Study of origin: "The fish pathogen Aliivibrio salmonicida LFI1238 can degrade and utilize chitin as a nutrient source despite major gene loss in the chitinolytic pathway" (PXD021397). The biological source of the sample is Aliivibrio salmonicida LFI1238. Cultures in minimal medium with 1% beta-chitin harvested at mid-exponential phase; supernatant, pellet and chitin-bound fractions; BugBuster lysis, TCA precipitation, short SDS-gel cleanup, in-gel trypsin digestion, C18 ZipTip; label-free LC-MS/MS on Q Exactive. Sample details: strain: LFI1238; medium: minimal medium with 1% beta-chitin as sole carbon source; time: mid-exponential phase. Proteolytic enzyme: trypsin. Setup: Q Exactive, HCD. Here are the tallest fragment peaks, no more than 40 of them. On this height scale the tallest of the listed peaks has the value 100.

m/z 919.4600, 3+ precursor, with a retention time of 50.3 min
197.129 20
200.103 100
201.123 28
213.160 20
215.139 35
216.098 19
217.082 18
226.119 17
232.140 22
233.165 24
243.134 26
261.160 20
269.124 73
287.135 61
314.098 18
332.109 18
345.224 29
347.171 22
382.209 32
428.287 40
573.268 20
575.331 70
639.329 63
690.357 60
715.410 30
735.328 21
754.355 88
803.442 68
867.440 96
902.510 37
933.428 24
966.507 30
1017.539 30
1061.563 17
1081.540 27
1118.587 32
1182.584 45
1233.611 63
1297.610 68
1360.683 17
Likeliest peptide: AQSLFGDKLTNANVDTDVIDFM(ox)LGR [firm]
Calculated mass: 2755.3487 Da | Precursor mass error: +3.4 ppm | Bond coverage: 13 of 24 | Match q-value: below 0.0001
Ion assignments: 232.140 y2, 345.224 y3, 639.329 y5, 754.355 y6, 867.440 y7, 966.507 y8, 1081.540 y9, 1182.584 y10, 1297.610 y11, 200.103 b2, 287.135 b3, 1061.563 b10, 1360.683 b13, 575.331 y5-CH4SO, 690.357 y6-CH4SO, 803.442 y7-CH4SO, 902.510 y8-CH4SO, 1017.539 y9-CH4SO, 1118.587 y10-CH4SO, 1233.611 y11-CH4SO, 269.124 b3-H2O, 382.209 b4-H2O, 197.129 internal-LT-H2O, 201.123 internal-SL, 213.160 internal-VI, 215.139 internal-LT, 216.098 internal-QS, 217.082 internal-DT, 233.165 internal-LF-CO, 261.160 internal-LF, 314.098 internal-DTD-H2O, 332.109 internal-DTD